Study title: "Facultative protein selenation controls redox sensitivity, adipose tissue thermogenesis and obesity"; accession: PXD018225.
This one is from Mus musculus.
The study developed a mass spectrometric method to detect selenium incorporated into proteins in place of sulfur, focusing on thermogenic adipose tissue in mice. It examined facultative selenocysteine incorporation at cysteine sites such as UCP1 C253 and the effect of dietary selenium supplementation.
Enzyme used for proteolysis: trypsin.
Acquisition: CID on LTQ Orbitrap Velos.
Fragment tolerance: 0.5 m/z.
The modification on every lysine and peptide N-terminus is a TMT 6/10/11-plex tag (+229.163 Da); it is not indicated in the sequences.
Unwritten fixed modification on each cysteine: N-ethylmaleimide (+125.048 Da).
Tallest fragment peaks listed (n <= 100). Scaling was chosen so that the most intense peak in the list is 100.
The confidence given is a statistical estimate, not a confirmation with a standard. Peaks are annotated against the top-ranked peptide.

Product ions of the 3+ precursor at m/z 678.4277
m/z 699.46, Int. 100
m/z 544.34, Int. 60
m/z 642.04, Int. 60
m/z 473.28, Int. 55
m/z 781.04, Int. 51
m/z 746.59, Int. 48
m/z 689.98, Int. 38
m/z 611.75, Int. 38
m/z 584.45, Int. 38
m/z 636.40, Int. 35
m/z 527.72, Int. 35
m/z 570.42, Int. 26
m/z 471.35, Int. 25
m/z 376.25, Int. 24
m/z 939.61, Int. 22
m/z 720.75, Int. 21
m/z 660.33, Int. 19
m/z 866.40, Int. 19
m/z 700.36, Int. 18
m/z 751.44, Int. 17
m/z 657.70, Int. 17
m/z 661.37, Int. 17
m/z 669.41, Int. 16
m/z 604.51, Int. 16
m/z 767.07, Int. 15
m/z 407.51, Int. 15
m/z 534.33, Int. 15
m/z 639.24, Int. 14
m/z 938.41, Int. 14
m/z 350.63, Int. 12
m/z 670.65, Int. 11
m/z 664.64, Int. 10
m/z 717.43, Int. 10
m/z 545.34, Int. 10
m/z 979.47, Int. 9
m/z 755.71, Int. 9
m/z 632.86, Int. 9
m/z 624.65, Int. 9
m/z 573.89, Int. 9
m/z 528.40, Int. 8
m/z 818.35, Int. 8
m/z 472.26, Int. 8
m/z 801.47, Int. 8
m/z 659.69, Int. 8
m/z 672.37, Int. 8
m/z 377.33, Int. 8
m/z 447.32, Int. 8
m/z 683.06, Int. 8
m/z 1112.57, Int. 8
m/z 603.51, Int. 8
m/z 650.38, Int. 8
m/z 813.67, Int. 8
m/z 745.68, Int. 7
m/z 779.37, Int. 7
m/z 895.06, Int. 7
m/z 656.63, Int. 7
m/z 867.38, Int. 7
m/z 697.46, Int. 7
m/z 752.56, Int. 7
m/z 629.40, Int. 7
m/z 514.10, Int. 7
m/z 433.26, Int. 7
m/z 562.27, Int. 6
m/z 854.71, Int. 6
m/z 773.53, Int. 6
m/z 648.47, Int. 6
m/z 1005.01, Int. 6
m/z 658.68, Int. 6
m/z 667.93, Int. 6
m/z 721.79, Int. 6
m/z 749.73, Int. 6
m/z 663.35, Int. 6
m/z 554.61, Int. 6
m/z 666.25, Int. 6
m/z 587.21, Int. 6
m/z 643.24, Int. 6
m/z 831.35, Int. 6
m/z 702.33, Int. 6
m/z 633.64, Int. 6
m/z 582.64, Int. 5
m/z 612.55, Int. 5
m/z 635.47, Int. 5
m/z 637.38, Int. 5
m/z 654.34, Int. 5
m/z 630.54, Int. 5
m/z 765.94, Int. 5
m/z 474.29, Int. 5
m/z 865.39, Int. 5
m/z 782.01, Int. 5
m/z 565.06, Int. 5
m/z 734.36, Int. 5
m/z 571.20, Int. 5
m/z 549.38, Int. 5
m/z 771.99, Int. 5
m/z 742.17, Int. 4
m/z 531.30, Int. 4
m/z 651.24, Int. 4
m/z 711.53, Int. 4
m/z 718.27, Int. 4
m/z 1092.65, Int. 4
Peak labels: b8++ 699.46; b7++ 642.04; y2+ 473.28; b9++ 781.04; b6++ 584.45; y3+ 636.40; b5++ 527.72; b4++ 471.35; y1+ 376.25; y5+ 866.40; y4+ 751.44; b3++ 407.51; b2++ 350.63; y6+ 979.47; b7-H2O++ 632.86; y1+ iso1 377.33; y5+ iso1 867.38; y4+ iso1 752.56; y3+ iso1 637.38; y2+ iso1 474.29; y4-NH3+ 734.36; y7+ 1092.65
Assignment: KIIQLLDDYPK - 0.99
Formula: C87[13C]12H164N17[15N]3O24
Theoretical neutral mass: 2032.2541 Da
Precursor mass error: +3.5 ppm
Matched intensity: 40%
Backbone bonds with an ion: 9 of 10
Protein match: Large ribosomal subunit protein uL10 (Rplp0, P14869)
Protein positions: 16-26
Cleavage: one end was not made by the enzyme